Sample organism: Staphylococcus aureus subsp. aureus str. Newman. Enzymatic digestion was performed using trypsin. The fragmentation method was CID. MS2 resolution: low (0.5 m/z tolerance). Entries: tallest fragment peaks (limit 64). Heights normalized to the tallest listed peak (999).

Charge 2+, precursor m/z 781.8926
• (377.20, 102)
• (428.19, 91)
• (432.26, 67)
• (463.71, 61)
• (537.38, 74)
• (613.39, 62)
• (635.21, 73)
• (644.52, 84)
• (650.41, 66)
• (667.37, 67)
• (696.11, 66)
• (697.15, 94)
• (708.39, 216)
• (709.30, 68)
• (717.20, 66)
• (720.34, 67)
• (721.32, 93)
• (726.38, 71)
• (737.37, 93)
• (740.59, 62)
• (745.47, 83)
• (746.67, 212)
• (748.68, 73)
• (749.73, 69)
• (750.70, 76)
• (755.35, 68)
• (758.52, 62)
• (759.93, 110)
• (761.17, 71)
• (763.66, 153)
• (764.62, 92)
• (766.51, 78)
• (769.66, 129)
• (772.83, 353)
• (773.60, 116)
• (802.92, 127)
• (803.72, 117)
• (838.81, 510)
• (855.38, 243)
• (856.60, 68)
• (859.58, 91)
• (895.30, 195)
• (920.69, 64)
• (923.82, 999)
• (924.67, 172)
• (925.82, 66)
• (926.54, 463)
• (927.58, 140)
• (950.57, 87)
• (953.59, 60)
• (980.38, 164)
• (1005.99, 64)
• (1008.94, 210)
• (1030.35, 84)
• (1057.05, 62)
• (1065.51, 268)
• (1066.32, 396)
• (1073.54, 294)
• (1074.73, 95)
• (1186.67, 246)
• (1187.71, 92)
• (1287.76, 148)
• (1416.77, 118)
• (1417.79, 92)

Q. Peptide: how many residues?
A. Residue count: 13.

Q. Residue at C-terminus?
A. Lysine [K].

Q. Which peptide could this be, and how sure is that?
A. M(ox)QTHVRSFNAVEK (0.98)

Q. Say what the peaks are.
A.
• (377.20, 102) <b3>
• (428.19, 91) <?>
• (432.26, 67) <?>
• (463.71, 61) <?>
• (537.38, 74) <?>
• (613.39, 62) <b5>
• (635.21, 73) <?>
• (644.52, 84) <y11++ or b11++>
• (650.41, 66) <?>
• (667.37, 67) <?>
• (696.11, 66) <?>
• (697.15, 94) <?>
• (708.39, 216) <y12++>
• (709.30, 68) <?>
• (717.20, 66) <?>
• (720.34, 67) <?>
• (721.32, 93) <?>
• (726.38, 71) <?>
• (737.37, 93) <?>
• (740.59, 62) <?>
• (745.47, 83) <?>
• (746.67, 212) <?>
• (748.68, 73) <?>
• (749.73, 69) <?>
• (750.70, 76) <?>
• (755.35, 68) <?>
• (758.52, 62) <?>
• (759.93, 110) <?>
• (761.17, 71) <?>
• (763.66, 153) <?>
• (764.62, 92) <?>
• (766.51, 78) <?>
• (769.66, 129) <?>
• (772.83, 353) <parent-H2O++>
• (773.60, 116) <?>
• (802.92, 127) <?>
• (803.72, 117) <?>
• (838.81, 510) <?>
• (855.38, 243) <?>
• (856.60, 68) <?>
• (859.58, 91) <?>
• (895.30, 195) <?>
• (920.69, 64) <?>
• (923.82, 999) <?>
• (924.67, 172) <?>
• (925.82, 66) <?>
• (926.54, 463) <?>
• (927.58, 140) <?>
• (950.57, 87) <y8>
• (953.59, 60) <?>
• (980.38, 164) <?>
• (1005.99, 64) <?>
• (1008.94, 210) <?>
• (1030.35, 84) <?>
• (1057.05, 62) <?>
• (1065.51, 268) <?>
• (1066.32, 396) <?>
• (1073.54, 294) <?>
• (1074.73, 95) <?>
• (1186.67, 246) <y10>
• (1187.71, 92) <y10 M+1>
• (1287.76, 148) <y11>
• (1416.77, 118) <b12>
• (1417.79, 92) <b12 M+1>

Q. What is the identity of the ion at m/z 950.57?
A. m/z 950.57 = y8; the last 8 residues (RSFNAVEK), charge 1+.

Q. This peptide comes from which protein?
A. Chromosome partitioning ATPase (NCTC10702_00013, A0A380EA55), residues 1 to 13.

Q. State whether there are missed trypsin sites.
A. 1, namely after R6.